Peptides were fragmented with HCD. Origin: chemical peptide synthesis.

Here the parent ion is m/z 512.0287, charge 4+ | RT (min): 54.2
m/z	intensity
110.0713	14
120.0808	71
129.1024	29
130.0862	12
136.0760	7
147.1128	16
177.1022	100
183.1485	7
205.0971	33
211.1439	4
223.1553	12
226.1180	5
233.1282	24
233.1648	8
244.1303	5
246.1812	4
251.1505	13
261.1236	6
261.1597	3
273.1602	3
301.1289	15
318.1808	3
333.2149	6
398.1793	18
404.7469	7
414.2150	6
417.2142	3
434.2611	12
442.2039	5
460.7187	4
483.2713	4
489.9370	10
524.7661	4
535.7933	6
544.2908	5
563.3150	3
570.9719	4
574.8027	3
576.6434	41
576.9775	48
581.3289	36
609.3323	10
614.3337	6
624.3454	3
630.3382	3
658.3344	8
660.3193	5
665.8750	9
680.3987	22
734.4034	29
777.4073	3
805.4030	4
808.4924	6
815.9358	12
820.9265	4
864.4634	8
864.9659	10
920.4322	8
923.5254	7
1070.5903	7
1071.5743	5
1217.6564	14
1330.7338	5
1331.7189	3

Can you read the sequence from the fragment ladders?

The precursor appears at m/z 512.0287 with charge 4+; its neutral mass is 2044.086 Da.

Series: y; read from: C-terminus; start: water plus a proton (19.018):
y1 147.1128: +128.0950 = K
y2 246.1812: +99.0684 = V
y3 333.2149: +87.0337 = S
y4 434.2611: +101.0462 = T
y5 581.3289: +147.0678 = F
y6 680.3987: +99.0698 = V
y7 808.4924: +128.0937 = K
y8 923.5254: +115.0330 = D
y9 1070.5903: +147.0649 = F
y10 1217.6564: +147.0661 = F
y11 1330.7338: +113.0774 = L/I
Going from the last y ion to the whole peptide (MH+): 714.36 = a gap that this step does not resolve

b series read N-terminus first; origin at a proton (1.007):
b2 205.0971: +204.0898 = a gap, perhaps F + G
b3 318.1808: +113.0837 = L/I

From b 318.1808, y 1330.7338 and the neutral mass: 397.19 = a gap that this step does not resolve

Reading, N- to C-terminus: <gap 204.0898>L<gap 397.19>LFFDKVFTSVK (unresolved stretches are given as masses). Mass does not tell L from I, so L stands for either.

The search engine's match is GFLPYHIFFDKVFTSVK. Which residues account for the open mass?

GF weighs 204.090, for the gap of 204.0898.
PYH weighs 397.175, for the gap of 397.19.
Whole peptide: calculated 2044.082 Da, measured 2044.086.

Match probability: 0.99
Explained peaks: 110.0713 (imm(H)) | 120.0808 (imm(F)) | 129.1024 (y1-H2O) | 130.0862 (y1-NH3) | 136.0760 (imm(Y)) | 147.1128 (y1) | 177.1022 (a2) | 183.1485 (LP-CO internal) | 205.0971 (b2) | 211.1439 (LP internal) | 223.1553 (HI-CO internal) | 233.1282 (PY-CO internal) | 233.1648 (FL-CO internal) | 244.1303 (DK internal) | 246.1812 (y2) | 251.1505 (HI internal) | 261.1236 (PY internal) | 261.1597 (FL internal) | 301.1289 (YH internal) | 318.1808 (b3) | 333.2149 (y3) | 398.1793 (PYH internal) | 404.7469 (y7 2+) | 414.2150 (YHI internal) | 434.2611 (y4) | 489.9370 (y12 3+) | 535.7933 (y9 2+) | 544.2908 (y13 3+) | 563.3150 (y5-H2O) | 576.6434 (y14 3+) | 576.9775 (y14 3+ iso1) | 581.3289 (y5) | 609.3323 (y10 2+) | 614.3337 (y15 3+) | 658.3344 (PYHIF internal) | 665.8750 (y11 2+) | 680.3987 (y6) | 734.4034 (y12 2+) | 805.4030 (PYHIFF internal) | 808.4924 (y7) | 815.9358 (y13 2+) | 864.4634 (y14 2+) | 864.9659 (y14 2+ iso1) | 923.5254 (y8) | 1070.5903 (y9) | 1217.6564 (y10) | 1330.7338 (y11)